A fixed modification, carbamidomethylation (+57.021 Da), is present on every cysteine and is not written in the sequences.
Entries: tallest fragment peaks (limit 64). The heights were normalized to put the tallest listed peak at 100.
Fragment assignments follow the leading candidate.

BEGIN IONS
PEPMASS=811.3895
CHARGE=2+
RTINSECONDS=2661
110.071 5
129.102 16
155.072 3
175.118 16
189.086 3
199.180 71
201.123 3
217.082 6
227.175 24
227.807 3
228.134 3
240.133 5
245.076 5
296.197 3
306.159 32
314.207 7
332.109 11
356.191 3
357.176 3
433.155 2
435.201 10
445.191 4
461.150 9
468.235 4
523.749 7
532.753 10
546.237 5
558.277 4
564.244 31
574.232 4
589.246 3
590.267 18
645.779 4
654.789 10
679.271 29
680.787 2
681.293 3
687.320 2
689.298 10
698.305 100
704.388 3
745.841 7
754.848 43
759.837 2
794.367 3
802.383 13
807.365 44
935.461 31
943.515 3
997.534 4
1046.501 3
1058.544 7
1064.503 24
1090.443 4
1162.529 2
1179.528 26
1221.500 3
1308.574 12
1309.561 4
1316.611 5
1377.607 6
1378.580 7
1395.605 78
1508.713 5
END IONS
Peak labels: y1 = 175.12 | SE-CO internal = 189.09 | a2 = 199.18 | IS internal = 201.12 | SE internal = 217.08 | b2 = 227.18 | ED internal = 245.08 | b3-H2O = 296.20 | y2 = 306.16 | b3 = 314.21 | SED internal = 332.11 | y3 = 435.20 | ISED internal = 445.19 | SEDE internal = 461.15 | y7++ = 468.24 | y8-H2O++ = 523.75 | y8++ = 532.75 | y4-H2O = 546.24 | b5 = 558.28 | y4 = 564.24 | y9++ = 590.27 | y10-H2O++ = 645.78 | y10++ = 654.79 | y5 = 679.27 | b6 = 687.32 | y11-H2O++ = 689.30 | y11++ = 698.31 | y12-H2O++ = 745.84 | y12++ = 754.85 | prec-H2O++ = 802.38 | y6 = 807.37 | y7 = 935.46 | b8 = 943.52 | y8-H2O = 1046.50 | b9 = 1058.54 | y8 = 1064.50 | y9 = 1179.53 | y10 = 1308.57 | b11 = 1316.61 | y11-NH3 = 1378.58 | y11 = 1395.61
Rank 1: IISEDEKKDEEMR (confidence 99%)
PTMs: none | Calculated mass: 1620.7665 Da | Bonds covered: 12 of 12 | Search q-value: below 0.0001 | Protein: Serine/threonine-protein kinase 10 (Stk10, O55098) | Residues: 546-558 | Precursor neutral mass: 1620.764 Da | Order taken from the database: none

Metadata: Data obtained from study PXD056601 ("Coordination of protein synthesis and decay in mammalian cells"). The origin of the sample is Mus musculus. The proteins had been digested by trypsin. Note that the data were acquired on Orbitrap Exploris 480 with HCD fragmentation.